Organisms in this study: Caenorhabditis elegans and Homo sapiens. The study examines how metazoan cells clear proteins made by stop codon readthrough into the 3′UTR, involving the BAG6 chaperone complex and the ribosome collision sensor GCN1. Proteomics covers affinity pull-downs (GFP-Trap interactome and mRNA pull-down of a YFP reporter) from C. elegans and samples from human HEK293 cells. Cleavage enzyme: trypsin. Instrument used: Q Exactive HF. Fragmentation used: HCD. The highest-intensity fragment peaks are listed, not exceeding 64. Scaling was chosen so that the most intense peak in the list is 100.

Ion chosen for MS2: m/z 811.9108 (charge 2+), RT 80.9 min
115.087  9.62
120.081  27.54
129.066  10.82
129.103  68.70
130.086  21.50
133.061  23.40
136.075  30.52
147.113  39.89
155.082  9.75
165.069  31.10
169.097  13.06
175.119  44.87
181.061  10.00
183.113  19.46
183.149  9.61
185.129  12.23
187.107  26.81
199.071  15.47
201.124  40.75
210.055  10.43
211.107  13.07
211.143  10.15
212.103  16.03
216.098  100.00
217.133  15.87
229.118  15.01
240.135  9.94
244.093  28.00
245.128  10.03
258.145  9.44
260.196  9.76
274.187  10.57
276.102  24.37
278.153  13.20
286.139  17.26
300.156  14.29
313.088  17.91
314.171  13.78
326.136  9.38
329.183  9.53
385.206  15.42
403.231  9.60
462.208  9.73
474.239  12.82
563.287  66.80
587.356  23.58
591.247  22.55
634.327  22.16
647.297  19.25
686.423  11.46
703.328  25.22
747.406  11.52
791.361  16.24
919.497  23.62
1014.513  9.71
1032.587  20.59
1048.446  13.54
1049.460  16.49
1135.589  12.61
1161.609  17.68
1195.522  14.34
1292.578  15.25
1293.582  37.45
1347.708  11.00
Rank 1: M(+15.99)QK(+58.01)EITALAPSTMK (confidence 75%); or something else (confidence 25%)
Measured neutral mass: 1621.807 Da
Peak annotations: 129.103: y(1)-H2O | 130.086: y(1)-NH3 | 147.113: y(1) | 212.103: b(2)-CH4SO | 276.102: b(2) | 278.153: y(2) | 286.139: int. PST | 462.208: b(3) | 563.287: y(5) | 591.247: b(4) | 634.327: y(6) | 747.406: y(7) | 919.497: y(9) | 1032.587: y(10) | 1161.609: y(11) | 1347.708: y(12)